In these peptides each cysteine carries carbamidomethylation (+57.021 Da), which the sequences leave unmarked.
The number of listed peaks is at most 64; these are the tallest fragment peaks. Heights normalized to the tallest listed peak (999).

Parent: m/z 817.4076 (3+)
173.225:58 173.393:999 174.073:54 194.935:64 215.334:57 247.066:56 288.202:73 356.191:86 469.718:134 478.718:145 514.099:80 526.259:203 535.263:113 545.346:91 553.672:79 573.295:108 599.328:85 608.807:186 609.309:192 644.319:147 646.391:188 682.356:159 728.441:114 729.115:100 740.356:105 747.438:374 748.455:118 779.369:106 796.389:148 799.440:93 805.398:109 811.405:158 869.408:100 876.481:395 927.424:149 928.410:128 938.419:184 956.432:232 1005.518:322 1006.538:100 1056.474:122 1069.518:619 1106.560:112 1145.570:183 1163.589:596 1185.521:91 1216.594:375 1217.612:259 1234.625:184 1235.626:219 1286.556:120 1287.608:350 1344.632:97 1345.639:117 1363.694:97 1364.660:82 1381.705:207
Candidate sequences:
- ERPEQ(deam)VESIFAGTEETTTGVIR [90%]
Modified residues: deamidation on Q5; Calculated monoisotopic mass: 2449.1973 Da; Error: +1.5 ppm; Explained intensity: 71%; Source protein: Adenosylhomocysteinase (ahcY, A0A0D8FXT6); Precursor neutral mass: 2449.201 Da; Residues the ladder does not order: E1-V6, T18-V20, I21-R22
Ions assigned: 288.202 (y2), 545.346 (y5), 646.391 (y6), 747.438 (y7), 876.481 (y8), 1005.518 (y9), 1106.560 (y10), 1163.589 (y11), 1234.625 (y12), 1381.705 (y13), 740.356 (b6), 869.408 (b7), 956.432 (b8), 478.718 (b8++), 1069.518 (b9), 535.263 (b9++), 1216.594 (b10), 608.807 (b10++), 1287.608 (b11), 644.319 (b11++), 1344.632 (b12), 1145.570 (y11-H2O), 573.295 (y11-H2O++), 1217.612 (y12-NH3), 609.309 (y12-NH3++), 1363.694 (y13-H2O), 1364.660 (y13-NH3), 682.356 (y13-H2O++), 938.419 (b8-H2O), 469.718 (b8-H2O++), 526.259 (b9-H2O++), 779.369 (b14-NH3++), 811.405 (precursor-H2O+++), 1235.626 (y12 iso1), 1345.639 (b12 iso1)

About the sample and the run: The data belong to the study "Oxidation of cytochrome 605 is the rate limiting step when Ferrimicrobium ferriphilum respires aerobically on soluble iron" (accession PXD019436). Species of origin: Ferrimicrobium acidiphilum DSM 19497. Sample details: run type: fraction series; strain: DSM 19497; material: cells; fraction: basic reverse phase fraction 06. Proteins were proteolysed with trypsin. The measurements used Orbitrap Fusion as the mass spectrometer and HCD for fragmentation.